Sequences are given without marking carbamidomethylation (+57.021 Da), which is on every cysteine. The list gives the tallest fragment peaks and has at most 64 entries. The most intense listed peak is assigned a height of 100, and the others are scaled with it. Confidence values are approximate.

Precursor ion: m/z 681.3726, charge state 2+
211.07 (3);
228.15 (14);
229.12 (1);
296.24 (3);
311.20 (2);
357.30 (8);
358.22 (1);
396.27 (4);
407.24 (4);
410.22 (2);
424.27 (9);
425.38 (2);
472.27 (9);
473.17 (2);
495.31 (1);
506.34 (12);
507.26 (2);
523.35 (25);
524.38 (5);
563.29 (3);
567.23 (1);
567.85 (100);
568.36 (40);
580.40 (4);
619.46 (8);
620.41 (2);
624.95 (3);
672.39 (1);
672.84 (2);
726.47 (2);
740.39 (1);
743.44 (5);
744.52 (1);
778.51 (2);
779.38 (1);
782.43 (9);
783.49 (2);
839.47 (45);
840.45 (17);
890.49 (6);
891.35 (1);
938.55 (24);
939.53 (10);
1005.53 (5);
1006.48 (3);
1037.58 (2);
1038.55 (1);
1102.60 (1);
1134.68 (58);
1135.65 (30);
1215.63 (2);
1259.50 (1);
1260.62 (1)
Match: LNPVVGYFDPLK
Probability: 99%
Molecular formula: C66H100N14O17 | Error: -6.2 ppm | Explained intensity: 88% | Bonds covered: 11 of 11 | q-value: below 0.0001 | Protein: Chloroplast light harvesting protein (AB1Y20_021339, A0AB34JIF1)
Annotation:
211.07 (3) [b2-NH3+];
228.15 (14) [b2+];
229.12 (1) [unassigned];
296.24 (3) [unassigned];
311.20 (2) [unassigned];
357.30 (8) [y3+];
358.22 (1) [y3+ iso1];
396.27 (4) [a4+];
407.24 (4) [b4-NH3+];
410.22 (2) [unassigned];
424.27 (9) [b4+];
425.38 (2) [b4+ iso1];
472.27 (9) [y4+];
473.17 (2) [y4+ iso1];
495.31 (1) [unassigned];
506.34 (12) [b5-NH3+];
507.26 (2) [b5-NH3+ iso1];
523.35 (25) [b5+];
524.38 (5) [b5+ iso1];
563.29 (3) [b6-NH3+];
567.23 (1) [unassigned];
567.85 (100) [y10++];
568.36 (40) [unassigned];
580.40 (4) [b6+];
619.46 (8) [y5+];
620.41 (2) [y5+ iso1];
624.95 (3) [y11++];
672.39 (1) [unassigned];
672.84 (2) [unassigned];
726.47 (2) [unassigned];
740.39 (1) [unassigned];
743.44 (5) [b7+];
744.52 (1) [b7+ iso1];
778.51 (2) [unassigned];
779.38 (1) [unassigned];
782.43 (9) [y6+];
783.49 (2) [y6+ iso1];
839.47 (45) [y7+];
840.45 (17) [y7+ iso1];
890.49 (6) [b8+];
891.35 (1) [b8+ iso1];
938.55 (24) [y8+];
939.53 (10) [y8+ iso1];
1005.53 (5) [b9+];
1006.48 (3) [b9+ iso1];
1037.58 (2) [y9+];
1038.55 (1) [y9+ iso1];
1102.60 (1) [b10+];
1134.68 (58) [y10+];
1135.65 (30) [y10+ iso1];
1215.63 (2) [b11+];
1259.50 (1) [unassigned];
1260.62 (1) [unassigned]

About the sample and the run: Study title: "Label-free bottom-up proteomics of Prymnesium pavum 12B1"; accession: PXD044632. The sample analysed here came from Prymnesium parvum. Experimental condition: strain: 12B1; material: lyophilized cell pellet; extract: tryptic peptides (urea/SDS lysate). The digestion used trypsin. The mass spectrometer used was Orbitrap Fusion, with CID as the fragmentation method. Low-resolution MS/MS; allow 0.5 m/z on fragment masses.